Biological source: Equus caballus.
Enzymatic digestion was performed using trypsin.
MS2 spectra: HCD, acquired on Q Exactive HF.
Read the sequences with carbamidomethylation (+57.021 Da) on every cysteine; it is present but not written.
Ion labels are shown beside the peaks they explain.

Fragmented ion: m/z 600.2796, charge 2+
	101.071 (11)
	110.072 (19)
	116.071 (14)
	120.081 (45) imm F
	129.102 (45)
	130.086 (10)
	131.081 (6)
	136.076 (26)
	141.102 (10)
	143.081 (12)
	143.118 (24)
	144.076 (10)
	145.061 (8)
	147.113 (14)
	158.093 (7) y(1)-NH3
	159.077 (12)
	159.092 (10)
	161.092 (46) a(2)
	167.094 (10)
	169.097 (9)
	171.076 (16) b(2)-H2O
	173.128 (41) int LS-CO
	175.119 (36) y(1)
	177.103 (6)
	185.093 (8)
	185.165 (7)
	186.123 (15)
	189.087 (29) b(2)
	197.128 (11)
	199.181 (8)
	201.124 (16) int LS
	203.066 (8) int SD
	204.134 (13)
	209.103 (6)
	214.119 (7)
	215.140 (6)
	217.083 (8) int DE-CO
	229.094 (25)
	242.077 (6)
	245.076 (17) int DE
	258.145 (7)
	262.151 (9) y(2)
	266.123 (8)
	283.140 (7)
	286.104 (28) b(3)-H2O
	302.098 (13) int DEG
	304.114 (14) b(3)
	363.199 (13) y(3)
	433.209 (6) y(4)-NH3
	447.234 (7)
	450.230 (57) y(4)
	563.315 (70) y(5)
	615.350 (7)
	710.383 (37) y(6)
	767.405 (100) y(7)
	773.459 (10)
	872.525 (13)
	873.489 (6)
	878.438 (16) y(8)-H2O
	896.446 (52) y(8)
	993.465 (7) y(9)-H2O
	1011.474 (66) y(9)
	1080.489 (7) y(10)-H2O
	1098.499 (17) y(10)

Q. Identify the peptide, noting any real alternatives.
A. TSDEGFLSTSR 99%